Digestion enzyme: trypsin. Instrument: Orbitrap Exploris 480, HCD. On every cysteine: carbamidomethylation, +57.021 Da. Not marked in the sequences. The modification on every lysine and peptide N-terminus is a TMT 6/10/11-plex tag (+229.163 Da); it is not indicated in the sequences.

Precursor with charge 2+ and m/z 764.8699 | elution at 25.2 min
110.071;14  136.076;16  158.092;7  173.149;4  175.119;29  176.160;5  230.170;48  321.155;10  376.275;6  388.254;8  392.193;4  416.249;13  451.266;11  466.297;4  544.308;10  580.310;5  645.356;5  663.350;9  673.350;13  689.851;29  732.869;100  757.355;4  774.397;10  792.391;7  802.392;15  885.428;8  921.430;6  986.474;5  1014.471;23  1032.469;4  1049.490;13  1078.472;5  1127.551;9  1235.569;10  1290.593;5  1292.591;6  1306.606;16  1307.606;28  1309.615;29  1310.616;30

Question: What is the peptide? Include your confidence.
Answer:
  WQEEM(ox)ELYR	near certain

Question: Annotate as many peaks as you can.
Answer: 175.119 y1 | 451.266 y3 | 580.310 y4 | 416.249 b1 | 544.308 b2 | 673.350 b3 | 802.392 b4 | 1078.472 b6 | 158.092 y1-NH3 | 321.155 y2-NH3 | 663.350 y5-CH4SO | 792.391 y6-CH4SO | 921.430 y7-CH4SO | 1049.490 y8-CH4SO | 885.428 b5-CH4SO | 1014.471 b6-CH4SO | 1127.551 b7-CH4SO | 388.254 a1 | 645.356 a3 | 774.397 a4 | 732.869 precursor-CH4SO^2 | 136.076 immonium Y | 230.170 intact tag

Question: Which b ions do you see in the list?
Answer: b1, b2, b3, b4 and b6.

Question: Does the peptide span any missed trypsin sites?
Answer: It has none.

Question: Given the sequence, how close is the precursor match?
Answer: m/z calculated: 764.8688. Resulting error: +1.4 ppm.

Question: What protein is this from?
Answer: Apolipoprotein A-I (APOA1, P02647), residues 132 to 140.